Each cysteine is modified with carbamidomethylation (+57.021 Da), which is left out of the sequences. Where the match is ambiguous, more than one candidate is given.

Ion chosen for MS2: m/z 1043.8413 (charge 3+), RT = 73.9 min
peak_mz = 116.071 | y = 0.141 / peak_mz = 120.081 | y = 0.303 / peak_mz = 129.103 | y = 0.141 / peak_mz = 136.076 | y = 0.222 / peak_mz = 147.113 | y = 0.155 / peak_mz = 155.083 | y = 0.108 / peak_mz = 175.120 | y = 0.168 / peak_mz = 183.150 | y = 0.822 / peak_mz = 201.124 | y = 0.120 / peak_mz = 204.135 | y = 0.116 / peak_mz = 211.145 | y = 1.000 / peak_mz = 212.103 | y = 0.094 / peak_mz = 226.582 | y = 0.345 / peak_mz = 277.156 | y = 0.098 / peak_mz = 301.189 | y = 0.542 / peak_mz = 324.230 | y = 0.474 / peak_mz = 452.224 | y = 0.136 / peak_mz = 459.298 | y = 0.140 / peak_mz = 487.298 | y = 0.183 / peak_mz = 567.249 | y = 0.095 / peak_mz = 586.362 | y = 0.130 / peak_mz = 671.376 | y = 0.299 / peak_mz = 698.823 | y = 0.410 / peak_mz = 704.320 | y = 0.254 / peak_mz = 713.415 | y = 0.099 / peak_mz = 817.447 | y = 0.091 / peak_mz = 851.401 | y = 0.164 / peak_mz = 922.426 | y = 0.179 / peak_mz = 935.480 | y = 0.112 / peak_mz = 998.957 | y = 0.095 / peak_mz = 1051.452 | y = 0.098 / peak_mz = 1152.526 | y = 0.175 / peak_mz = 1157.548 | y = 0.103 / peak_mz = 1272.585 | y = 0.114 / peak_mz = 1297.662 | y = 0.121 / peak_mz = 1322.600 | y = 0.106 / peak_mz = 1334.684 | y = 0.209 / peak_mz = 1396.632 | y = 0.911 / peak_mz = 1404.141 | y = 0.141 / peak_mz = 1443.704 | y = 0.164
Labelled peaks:
mz,ion
175.120,y1 +R
452.224,y3 +YN
567.249,y4 +D
704.320,y5 +H
851.401,y6 +F
922.426,y7 +A
1051.452,y8 +E
1152.526,y9 +T
1396.632,y11 +PF
698.823,y11^2
1157.548,y21^2
1272.585,y23^2 +TE
211.145,b2 +PL
324.230,b3 +I
487.298,b4 +Y
586.362,b5 +V
183.150,a2
459.298,a4
155.083,internal-GP
201.124,internal-VT
212.103,internal-GGP
277.156,internal-IY
120.081,Imm-F
136.076,Imm-Y
Likeliest peptide: PLIYVTENGFSTSGGPIPFTEAFHDYNR
Estimated confidence: 90%
PTMs: none; Elemental formula: C144H205N35O44; Theoretical neutral mass: 3128.4880 Da; Intensity explained: 69%; Precursor neutral mass: 3128.502 Da; Termini: one end was not made by the enzyme

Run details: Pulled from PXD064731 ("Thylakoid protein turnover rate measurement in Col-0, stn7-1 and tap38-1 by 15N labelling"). The sample comes from Arabidopsis thaliana. Sample conditions: strain: Col-0; genotype: wild type; treatment: 15N metabolic labelling. Proteins were proteolysed with trypsin. The mass spectrometer used was Orbitrap Exploris 240, with HCD as the fragmentation method.